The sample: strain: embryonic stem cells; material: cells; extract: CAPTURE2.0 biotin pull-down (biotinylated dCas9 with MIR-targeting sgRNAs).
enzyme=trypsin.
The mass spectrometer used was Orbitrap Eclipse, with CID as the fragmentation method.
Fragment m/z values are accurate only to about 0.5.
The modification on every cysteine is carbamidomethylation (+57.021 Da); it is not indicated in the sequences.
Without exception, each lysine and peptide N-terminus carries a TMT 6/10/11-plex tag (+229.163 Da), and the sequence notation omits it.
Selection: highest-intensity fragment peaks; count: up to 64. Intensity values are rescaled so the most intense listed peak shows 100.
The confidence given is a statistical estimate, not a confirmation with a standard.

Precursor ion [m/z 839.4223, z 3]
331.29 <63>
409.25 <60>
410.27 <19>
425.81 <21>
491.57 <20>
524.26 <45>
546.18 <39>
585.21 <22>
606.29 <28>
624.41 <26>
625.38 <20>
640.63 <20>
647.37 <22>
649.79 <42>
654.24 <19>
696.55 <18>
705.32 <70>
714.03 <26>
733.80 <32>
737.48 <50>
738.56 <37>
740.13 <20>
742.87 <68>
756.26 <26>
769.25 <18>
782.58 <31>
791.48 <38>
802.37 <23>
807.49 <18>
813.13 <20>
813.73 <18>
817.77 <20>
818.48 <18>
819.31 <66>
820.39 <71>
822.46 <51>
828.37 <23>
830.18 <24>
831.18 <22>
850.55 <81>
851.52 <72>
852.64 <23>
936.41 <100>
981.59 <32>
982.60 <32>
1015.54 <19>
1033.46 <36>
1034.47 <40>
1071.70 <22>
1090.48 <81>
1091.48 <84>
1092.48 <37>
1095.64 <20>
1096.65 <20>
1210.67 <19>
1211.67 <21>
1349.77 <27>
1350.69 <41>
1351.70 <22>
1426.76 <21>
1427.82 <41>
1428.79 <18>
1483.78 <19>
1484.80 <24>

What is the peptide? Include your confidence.
TPPVLIMNDSEGPVPSEDFSR
P(correct): 0.99

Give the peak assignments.
| m/z | ion |
|---|---|
| 331.29 | b1 |
| 409.25 | y3 |
| 425.81 | b6 2+ |
| 524.26 | y4 |
| 546.18 | y10 2+ |
| 606.29 | b4-H2O or b9 2+ |
| 624.41 | b4 |
| 640.63 | b10-H2O 2+ |
| 649.79 | b10 2+ |
| 654.24 | y12 2+ |
| 714.03 | b11 2+ |
| 737.48 | b5 |
| 742.87 | b12 2+ |
| 820.39 | y7-NH3 |
| 850.55 | b6 |
| 936.41 | y8 |
| 981.59 | b7 |
| 1015.54 | y9-H2O |
| 1033.46 | y9 |
| 1090.48 | y10 |
| 1095.64 | b8 |
| 1210.67 | b9 |
| 1426.76 | b11 |
| 1483.78 | b12 |